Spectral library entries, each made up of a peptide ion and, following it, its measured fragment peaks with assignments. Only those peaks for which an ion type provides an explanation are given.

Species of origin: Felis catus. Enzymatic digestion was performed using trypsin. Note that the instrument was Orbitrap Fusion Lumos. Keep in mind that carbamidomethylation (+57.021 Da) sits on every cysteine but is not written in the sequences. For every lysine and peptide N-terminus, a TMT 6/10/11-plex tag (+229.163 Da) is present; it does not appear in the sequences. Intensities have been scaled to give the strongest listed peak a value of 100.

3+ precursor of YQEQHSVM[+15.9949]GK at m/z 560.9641
```
(101.07,9) immonium Q,
(110.07,64) immonium H,
(225.10,14) internal HS,
(230.17,33) tag ion,
(376.28,25) y1,
(393.23,14) b1,
(433.30,33) y2,
(458.23,43) b5++,
(492.74,46) b6-H2O++,
(501.75,54) b6++,
(516.34,62) y3-CH4SO,
(521.29,31) b2,
(539.63,55) precursor-CH4SO+++,
(554.96,11) precursor-H2O+++,
(580.33,24) y3,
(615.40,40) y4-CH4SO,
(650.33,61) b3,
(702.43,47) y5-CH4SO,
(750.40,20) a4,
(766.43,17) y5,
(778.39,100) b4
```
Confidence: 0.99